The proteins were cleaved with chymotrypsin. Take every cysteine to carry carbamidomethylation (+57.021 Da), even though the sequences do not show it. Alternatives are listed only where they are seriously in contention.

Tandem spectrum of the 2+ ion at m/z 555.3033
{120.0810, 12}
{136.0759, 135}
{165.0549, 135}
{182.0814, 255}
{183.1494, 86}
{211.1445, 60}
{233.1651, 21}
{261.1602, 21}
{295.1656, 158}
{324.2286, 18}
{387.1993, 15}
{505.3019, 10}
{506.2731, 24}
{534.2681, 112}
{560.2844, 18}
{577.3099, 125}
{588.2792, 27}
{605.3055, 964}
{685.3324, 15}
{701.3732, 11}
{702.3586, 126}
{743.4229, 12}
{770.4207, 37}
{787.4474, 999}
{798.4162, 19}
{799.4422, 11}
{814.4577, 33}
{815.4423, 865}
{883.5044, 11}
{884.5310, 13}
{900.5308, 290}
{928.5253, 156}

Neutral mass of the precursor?
Neutral mass: 1108.592 Da; formula: (m/z − 1.00728) × 2.

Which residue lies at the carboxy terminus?
Tyrosine, i.e. Y.

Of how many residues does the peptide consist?
9 residues in total.

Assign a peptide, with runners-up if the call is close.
{"RETFAPILY": 0.99}

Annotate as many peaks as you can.
| m/z | ion |
|---|---|
| 787.4474 | a7 |
| 605.3055 | b5 |
| 815.4423 | b7 |
| 900.5308 | a8 |
| 182.0814 | y1 |
| 295.1656 | y2 |
| 928.5253 | b8 |
| 136.0759 | immonium Y |
| 702.3586 | b6 |
| 577.3099 | a5 |
| 534.2681 | b4 |
| 183.1494 | internal PI-CO |
| 211.1445 | internal PI |
| 588.2792 | b5-NH3 |
| 506.2731 | a4 |
| 798.4162 | b7-NH3 |
| 324.2286 | internal PIL |
| 685.3324 | b6-NH3 |
| 387.1993 | b3 |
| 120.0810 | immonium F |
| 505.3019 | y4 |

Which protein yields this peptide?
Putative aldehyde dehydrogenase family 7 member A1 homolog (alh-9, P46562), residues 418 to 426.

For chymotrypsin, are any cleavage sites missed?
The peptide has 2, after F4 and L8.

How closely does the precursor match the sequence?
By calculation the m/z is 555.3031, which means an error of +0.3 ppm.